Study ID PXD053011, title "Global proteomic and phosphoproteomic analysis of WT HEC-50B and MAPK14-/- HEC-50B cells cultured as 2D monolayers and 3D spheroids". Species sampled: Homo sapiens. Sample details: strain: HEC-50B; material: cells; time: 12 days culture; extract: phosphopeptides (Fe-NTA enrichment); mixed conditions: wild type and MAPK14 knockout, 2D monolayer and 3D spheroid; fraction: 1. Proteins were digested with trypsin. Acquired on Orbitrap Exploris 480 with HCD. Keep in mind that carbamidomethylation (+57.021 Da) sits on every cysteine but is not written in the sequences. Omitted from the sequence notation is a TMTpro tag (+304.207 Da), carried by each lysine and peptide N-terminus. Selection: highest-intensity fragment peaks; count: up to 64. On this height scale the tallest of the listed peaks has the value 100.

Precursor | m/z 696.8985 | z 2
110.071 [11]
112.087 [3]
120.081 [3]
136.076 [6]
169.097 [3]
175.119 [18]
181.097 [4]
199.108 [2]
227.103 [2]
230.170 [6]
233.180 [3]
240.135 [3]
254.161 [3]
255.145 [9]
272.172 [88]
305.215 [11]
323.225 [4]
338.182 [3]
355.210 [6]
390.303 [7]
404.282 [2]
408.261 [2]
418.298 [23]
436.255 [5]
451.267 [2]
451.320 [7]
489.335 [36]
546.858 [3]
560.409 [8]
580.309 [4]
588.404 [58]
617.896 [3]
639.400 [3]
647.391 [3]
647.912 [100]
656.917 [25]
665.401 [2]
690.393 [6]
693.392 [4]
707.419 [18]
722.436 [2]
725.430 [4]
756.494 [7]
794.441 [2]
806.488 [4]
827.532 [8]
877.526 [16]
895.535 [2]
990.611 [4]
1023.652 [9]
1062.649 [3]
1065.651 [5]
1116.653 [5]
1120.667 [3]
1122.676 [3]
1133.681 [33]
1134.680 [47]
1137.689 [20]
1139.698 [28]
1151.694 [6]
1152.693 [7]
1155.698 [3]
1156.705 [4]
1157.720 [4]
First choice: LAVPAALT[Phospho]PR
Confidence in the match: 99%
Competing matches: none close
Modified residues: phosphorylation on T8
Molecular formula: C54[13C]7H107N14[15N]2O18P
Share of listed intensity explained: 59%
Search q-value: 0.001
Order not shown by the fragments: P4-A5, L7-T8
Identified fragments: 175.119 -> y1+, 272.172 -> y2+, 418.298 -> b1+, 489.335 -> b2+, 588.404 -> b3+, 756.494 -> b5+, 827.532 -> b6+, 254.161 -> y2-H2O+, 255.145 -> y2-NH3+, 355.210 -> y3-H3PO4+, 707.419 -> y7-H3PO4+, 806.488 -> y8-H3PO4+, 877.526 -> y9-H3PO4+, 1023.652 -> b8-H3PO4+, 390.303 -> a1+, 560.409 -> a3+, 647.912 -> p-H3PO4++, 169.097 -> int(PA), 240.135 -> int(PAA), 112.087 -> immonium R-NH3, 305.215 -> cleaved tag